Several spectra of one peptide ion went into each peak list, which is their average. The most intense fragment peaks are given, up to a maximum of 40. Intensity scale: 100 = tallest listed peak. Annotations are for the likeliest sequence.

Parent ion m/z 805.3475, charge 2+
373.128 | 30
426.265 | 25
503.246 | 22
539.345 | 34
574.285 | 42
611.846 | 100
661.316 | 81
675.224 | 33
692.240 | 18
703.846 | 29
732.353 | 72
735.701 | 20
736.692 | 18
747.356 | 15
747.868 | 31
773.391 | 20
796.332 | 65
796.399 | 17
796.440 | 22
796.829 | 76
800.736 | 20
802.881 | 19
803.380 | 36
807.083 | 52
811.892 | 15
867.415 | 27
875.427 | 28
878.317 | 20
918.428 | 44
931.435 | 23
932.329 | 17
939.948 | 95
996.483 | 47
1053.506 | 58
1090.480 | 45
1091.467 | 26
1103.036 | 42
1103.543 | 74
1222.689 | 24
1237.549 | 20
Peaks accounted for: y4+ at 503.246 | y5+ +A at 574.285 | y6+ +S at 661.316 | y7+ +A at 732.353 | y8+ +W at 918.428 | y10+ +GD at 1090.480 | y11+ +F at 1237.549 | b3+ +QDE at 373.128 | b6+ +FGD at 692.240 | b7+ +W at 878.317 | b8-NH3+ at 932.329 | parent-H2O++ at 796.332 | parent-NH3++ at 796.829 | y10+ isotope at 1091.467
Peptide call: QDEFGDWASAEAQR
Confidence in the match: confident
PTMs: none | Monoisotopic mass: 1608.6805 Da

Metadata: Source species: Zea mays. Fragmentation type: CID.